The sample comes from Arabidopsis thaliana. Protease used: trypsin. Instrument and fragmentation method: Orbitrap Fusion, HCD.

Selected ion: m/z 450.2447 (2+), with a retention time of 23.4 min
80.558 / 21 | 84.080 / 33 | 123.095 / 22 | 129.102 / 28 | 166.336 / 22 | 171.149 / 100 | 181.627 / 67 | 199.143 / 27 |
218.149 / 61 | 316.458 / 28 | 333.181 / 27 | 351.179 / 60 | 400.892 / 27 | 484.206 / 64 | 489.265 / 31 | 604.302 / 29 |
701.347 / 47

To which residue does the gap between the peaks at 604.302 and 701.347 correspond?
Spacing 97.045 -> proline (P), residue mass 97.053.

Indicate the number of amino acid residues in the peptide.
The peptide has 9 residues.

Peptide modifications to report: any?
Yes, deamidation on N7.

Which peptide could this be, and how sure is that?
VVPDGVN[Deamidated]AK (99%)

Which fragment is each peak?
84.080 [imm K-NH3] | 129.102 [y1-H2O+] | 171.149 [a2+] | 199.143 [b2+] | 218.149 [y2+] | 333.181 [y3+] | 351.179 [y7++] | 484.206 [internal-PDGVN[Deamidated]] | 489.265 [y5+] | 604.302 [y6+] | 701.347 [y7+]

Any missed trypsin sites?
No, none.

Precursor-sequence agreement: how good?
Theory gives m/z 450.2453; the error is then -1.3 ppm.

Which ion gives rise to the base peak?
The signal at m/z 171.149 is annotated a2+: the first 2 residues (VV), charge 1+, minus CO.

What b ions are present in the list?
b2.